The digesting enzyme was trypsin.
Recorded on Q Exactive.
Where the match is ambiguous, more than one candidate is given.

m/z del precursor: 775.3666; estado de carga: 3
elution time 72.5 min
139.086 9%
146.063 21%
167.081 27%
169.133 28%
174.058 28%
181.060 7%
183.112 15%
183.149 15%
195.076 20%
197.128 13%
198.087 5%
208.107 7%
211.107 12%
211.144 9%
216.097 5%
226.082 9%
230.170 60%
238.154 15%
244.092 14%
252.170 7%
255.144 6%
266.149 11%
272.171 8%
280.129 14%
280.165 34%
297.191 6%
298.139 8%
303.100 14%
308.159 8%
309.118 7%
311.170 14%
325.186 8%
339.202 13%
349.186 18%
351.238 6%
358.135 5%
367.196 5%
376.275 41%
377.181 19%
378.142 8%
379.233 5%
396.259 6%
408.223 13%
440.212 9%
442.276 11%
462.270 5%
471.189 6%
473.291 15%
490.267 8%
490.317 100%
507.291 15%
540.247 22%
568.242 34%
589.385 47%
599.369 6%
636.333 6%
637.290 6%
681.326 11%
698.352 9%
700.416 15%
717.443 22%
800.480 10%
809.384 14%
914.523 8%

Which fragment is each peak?
ion	m/z
a1+	146.063
b1+	174.058
cleaved tag	230.170
b2+	303.100
int(PVN)	311.170
int(QPV)	325.186
int(PLQ)	339.202
int(NEN)	358.135
y1+	376.275
int(S[Phospho]PL)	378.142
int(PVNE)	440.212
b4-H3PO4+	471.189
y2-NH3+	473.291
y2+	490.317
b5-H3PO4+	568.242
y3+	589.385
b6-H3PO4+	681.326
y4-NH3+	700.416
y4+	717.443
y5-CH4SO+	800.480
b7-H3PO4+	809.384
y6-CH4SO+	914.523

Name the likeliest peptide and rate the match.
- [Acetyl]-MEVS[Phospho]PLQPVNENM[Oxidation]QVNK[TMT6plex] - 99%

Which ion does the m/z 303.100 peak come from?
Ion: b2+. m/z: 303.100. Corresponds to the first 2 residues (ME), charge 1+.